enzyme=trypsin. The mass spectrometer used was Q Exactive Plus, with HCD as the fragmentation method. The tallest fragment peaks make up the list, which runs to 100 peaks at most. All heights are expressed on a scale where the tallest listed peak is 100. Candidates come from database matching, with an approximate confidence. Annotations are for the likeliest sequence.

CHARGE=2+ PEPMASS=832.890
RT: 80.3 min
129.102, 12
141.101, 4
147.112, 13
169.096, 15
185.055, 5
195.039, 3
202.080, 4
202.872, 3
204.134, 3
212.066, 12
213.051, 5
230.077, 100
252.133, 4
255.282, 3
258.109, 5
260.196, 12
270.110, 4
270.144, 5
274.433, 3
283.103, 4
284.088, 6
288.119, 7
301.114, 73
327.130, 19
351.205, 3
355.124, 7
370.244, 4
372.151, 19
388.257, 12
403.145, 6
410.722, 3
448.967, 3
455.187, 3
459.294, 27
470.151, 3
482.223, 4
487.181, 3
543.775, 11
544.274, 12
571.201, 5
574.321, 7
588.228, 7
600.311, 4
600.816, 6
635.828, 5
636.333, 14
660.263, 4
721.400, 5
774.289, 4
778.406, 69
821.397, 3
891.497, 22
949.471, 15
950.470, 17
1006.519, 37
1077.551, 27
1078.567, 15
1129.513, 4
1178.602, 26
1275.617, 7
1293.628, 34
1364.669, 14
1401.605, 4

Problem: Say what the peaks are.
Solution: 129.102 (y1-H2O) | 147.112 (y1) | 202.080 (a2) | 212.066 (b2-H2O) | 213.051 (b2-NH3) | 230.077 (b2) | 258.109 (internal-AAD) | 260.196 (y2) | 270.110 (internal-ADT-H2O) | 283.103 (b3-H2O) | 284.088 (b3-NH3) | 288.119 (internal-ADT) | 301.114 (b3) | 355.124 (b4-NH3) | 370.244 (y3-H2O) | 372.151 (b4) | 388.257 (y3) | 403.145 (internal-DTAD) | 459.294 (y4) | 470.151 (b5-NH3) | 487.181 (b5) | 571.201 (b6-NH3) | 574.321 (y5) | 588.228 (b6) | 721.400 (y6) | 774.289 (b8) | 778.406 (y7) | 891.497 (y8) | 1006.519 (y9) | 1077.551 (y10) | 1178.602 (y11) | 1275.617 (y12-H2O) | 1293.628 (y12) | 1364.669 (y13)

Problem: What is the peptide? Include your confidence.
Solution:
* DNAADTADIGFDAQLK: confident

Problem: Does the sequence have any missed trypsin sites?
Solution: Missed cleavages: none.